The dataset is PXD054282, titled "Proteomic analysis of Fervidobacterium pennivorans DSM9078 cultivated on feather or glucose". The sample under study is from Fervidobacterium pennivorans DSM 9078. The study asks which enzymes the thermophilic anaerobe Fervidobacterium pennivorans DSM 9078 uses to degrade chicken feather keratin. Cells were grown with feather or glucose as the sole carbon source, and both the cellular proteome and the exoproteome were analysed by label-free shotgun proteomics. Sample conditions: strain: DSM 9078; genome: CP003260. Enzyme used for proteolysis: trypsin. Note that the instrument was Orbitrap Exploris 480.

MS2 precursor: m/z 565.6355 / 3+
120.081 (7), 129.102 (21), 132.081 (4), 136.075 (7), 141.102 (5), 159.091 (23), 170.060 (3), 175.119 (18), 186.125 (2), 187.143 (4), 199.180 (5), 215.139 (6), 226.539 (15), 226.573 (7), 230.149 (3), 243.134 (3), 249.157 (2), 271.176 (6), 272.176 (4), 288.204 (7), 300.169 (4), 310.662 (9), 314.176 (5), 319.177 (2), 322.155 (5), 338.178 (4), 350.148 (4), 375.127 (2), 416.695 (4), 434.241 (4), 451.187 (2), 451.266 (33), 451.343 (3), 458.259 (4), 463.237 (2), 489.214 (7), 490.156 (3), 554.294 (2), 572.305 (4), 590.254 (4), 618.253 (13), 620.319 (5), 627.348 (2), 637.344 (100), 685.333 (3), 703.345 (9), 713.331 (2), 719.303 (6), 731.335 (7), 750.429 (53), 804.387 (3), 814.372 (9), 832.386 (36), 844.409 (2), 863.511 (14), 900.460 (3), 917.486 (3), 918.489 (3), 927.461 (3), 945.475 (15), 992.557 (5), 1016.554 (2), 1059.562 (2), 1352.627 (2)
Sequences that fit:
1. LTKDGGMEIIWYLR 99%
Monoisotopic mass: 1693.8862 Da
Error: -0.9 ppm
Bonds covered: 10 of 13
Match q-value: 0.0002
From protein: ABC-type dipeptide transport system, periplasmic component (Ferpe_1837, H9UEE5)
Position in protein: 92-105
Taxon: Fervidobacterium pennivorans
Peaks accounted for: 175.119: y1 +R, 288.204: y2 +L, 451.266: y3 +Y, 637.344: y4 +W, 319.177: y4^2, 750.429: y5 +I, 863.511: y6 +I, 992.557: y7 +E, 215.139: b2 +LT, 458.259: b4 +KD, 572.305: b6 +GG, 703.345: b7 +M, 832.386: b8 +E, 416.695: b8^2, 945.475: b9 +I, 271.176: y2-17, 434.241: y3-17, 620.319: y4-17, 310.662: y4-17^2, 554.294: b6-18, 685.333: b7-18, 814.372: b8-18, 927.461: b9-18, 187.143: a2, 804.387: a8, 230.149: int TK, 243.134: int EI, 272.176: int IW-28, 300.169: int IW, 322.155: int WY-28, 350.148: int WY, 463.237: int IWY, 136.075: Imm-Y, 159.091: Imm-W